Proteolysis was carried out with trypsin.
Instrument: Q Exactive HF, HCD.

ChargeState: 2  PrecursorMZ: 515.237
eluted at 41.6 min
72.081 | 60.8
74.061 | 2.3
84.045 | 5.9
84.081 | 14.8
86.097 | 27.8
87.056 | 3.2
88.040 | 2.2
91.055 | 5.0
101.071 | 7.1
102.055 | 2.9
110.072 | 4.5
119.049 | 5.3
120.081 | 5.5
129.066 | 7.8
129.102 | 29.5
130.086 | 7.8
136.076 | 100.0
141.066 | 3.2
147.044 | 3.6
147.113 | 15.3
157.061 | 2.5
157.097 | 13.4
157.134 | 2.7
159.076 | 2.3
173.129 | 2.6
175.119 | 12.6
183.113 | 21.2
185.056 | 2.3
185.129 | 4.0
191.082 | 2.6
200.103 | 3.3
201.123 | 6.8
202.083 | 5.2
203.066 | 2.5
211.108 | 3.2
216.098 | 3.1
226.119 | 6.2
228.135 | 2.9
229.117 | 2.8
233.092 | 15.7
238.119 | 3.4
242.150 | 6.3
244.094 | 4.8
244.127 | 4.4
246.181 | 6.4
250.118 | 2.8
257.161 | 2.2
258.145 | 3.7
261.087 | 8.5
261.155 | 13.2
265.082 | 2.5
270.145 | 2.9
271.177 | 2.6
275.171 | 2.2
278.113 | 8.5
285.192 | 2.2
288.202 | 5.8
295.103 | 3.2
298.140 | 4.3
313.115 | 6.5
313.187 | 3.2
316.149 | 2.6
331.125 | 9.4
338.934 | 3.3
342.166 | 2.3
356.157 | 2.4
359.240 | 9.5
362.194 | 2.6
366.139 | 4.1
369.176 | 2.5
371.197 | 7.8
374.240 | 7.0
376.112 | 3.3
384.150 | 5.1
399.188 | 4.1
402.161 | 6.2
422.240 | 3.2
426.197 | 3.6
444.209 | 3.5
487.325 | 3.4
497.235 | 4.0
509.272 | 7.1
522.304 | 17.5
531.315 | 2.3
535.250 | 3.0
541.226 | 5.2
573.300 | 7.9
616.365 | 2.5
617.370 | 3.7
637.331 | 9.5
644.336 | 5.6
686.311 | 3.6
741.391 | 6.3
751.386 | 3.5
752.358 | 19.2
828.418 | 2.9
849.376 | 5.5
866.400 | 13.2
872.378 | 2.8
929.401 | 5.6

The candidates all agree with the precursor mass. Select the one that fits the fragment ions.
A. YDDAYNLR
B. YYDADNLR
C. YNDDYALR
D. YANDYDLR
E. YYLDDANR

Answer: C
b and y ions that find a matching peak: 4 for A, 3 for B, 8 for C, 3 for D and 3 for E.

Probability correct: 99%
Assigned peaks: {"y1": 175.119, "y2": 288.202, "y3": 359.240, "y4": 522.304, "y5": 637.331, "y6": 752.358, "y7": 866.400, "b2": 278.113, "y2-NH3": 271.177, "y7-NH3": 849.376, "b2-NH3": 261.087, "b3-NH3": 376.112, "a2": 250.118, "imm L/I": 86.097, "imm N": 87.056, "imm D": 88.040, "imm Y": 136.076}